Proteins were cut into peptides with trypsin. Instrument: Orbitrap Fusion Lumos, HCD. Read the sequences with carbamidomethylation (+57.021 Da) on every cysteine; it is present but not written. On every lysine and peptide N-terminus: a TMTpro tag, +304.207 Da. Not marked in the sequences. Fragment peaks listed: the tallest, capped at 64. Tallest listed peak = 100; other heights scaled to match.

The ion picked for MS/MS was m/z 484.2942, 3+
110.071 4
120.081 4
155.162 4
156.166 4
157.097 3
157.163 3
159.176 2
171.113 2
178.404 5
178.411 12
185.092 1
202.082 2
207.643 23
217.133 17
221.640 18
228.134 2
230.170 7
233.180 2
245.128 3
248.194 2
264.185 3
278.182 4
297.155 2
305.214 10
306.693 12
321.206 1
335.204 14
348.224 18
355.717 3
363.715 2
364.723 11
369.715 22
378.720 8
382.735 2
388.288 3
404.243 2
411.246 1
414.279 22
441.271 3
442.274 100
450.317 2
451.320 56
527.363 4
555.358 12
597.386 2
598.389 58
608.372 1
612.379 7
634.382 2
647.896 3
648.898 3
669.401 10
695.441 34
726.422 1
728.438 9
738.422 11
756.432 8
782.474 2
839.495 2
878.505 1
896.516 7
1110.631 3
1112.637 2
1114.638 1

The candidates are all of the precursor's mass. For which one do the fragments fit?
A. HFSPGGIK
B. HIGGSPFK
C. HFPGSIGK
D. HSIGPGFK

B, which is HIGGSPFK.

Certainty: confident, 99%
Annotated peaks: y1 = 451.320 | y2 = 598.389 | y3 = 695.441 | y3(2+) = 348.224 | y4 = 782.474 | y5 = 839.495 | y6 = 896.516 | b1 = 442.274 | b1(2+) = 221.640 | b2 = 555.358 | b2(2+) = 278.182 | b3 = 612.379 | b3(2+) = 306.693 | b4 = 669.401 | b4(2+) = 335.204 | b5 = 756.432 | b5(2+) = 378.720 | y4-18(2+) = 382.735 | y5-18(2+) = 411.246 | y6-18 = 878.505 | b5-18 = 738.422 | b5-18(2+) = 369.715 | a1 = 414.279 | a2 = 527.363 | a5 = 728.438 | int SP-28 = 157.097 | int IG = 171.113 | int SP = 185.092 | int GGS = 202.082 | int PF-28 = 217.133 | int IGG = 228.134 | int PF = 245.128 | immonium H = 110.071 | immonium F = 120.081 | intact tag = 305.214